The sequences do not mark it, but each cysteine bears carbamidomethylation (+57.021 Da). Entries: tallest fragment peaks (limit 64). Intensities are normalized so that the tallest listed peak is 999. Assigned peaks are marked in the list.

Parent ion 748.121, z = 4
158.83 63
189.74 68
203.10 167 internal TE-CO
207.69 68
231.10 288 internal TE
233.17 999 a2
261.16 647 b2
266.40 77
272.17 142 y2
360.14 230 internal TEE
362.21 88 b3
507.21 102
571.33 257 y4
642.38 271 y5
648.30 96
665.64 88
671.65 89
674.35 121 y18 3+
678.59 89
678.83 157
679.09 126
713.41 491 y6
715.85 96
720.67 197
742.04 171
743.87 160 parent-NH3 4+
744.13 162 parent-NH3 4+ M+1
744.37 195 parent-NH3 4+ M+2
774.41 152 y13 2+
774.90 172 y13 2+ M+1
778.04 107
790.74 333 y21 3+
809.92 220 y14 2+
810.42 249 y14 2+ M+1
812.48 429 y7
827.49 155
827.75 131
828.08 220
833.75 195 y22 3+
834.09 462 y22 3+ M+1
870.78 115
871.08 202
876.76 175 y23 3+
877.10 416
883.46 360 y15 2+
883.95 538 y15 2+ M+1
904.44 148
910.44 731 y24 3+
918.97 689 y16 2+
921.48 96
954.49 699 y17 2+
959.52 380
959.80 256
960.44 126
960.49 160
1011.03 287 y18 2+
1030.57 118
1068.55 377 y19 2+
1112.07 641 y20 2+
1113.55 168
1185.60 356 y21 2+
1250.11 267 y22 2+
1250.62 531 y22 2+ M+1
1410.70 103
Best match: IFTEEFSDLAAFAHENHAFVAAWIPR, probability 99%
Mods: none | Share of listed intensity explained: 73% | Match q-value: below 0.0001 | Taxon: Ferrimicrobium acidiphilum | Residues whose order the peaks leave open: I1-F2, H14-F19, W23-I24, P25-R26

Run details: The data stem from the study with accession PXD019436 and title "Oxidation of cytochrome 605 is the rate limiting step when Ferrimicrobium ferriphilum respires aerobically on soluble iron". Sample from Ferrimicrobium acidiphilum DSM 19497. Sample details: strain: DSM 19497; material: cells. Proteins were digested with trypsin. Instrument and fragmentation method: Orbitrap Fusion, HCD.